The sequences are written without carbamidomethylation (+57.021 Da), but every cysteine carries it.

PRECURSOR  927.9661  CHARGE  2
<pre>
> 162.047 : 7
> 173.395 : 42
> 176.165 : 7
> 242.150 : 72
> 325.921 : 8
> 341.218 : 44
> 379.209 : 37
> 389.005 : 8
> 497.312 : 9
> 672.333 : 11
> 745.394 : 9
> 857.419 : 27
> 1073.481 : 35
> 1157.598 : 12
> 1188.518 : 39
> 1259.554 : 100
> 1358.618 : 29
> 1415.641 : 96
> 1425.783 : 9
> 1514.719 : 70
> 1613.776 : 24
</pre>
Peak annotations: 1259.554 y_11; 1415.641 y_13; 242.150 b_2; 1514.719 y_14; 341.218 b_3; 1188.518 y_10; 379.209 y_3; 1073.481 y_9; 1358.618 y_12; 857.419 y_7; 1613.776 y_15; 497.312 b_5
Leading candidate: LQVVGVADTDYSIDGFR 0.99
Theoretical neutral mass: 1853.9159 Da
Precursor mass error: +0.9 ppm
Share of listed intensity explained: 84%
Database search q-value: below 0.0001
Neutral mass: 1853.918 Da
Peptide ends: one end was not made by the enzyme
Order not shown by the fragments: L1-Q2, T9-D10, Y11-D14, G15-R17

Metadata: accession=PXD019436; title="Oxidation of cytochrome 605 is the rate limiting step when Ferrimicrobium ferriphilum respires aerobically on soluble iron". Sample source (organism): Ferrimicrobium acidiphilum DSM 19497. Conditions of this sample: run type: fraction series; strain: DSM 19497; material: cells; fraction: basic reverse phase fraction 10. Digestion of the proteins employed trypsin. Acquired on Orbitrap Fusion with HCD.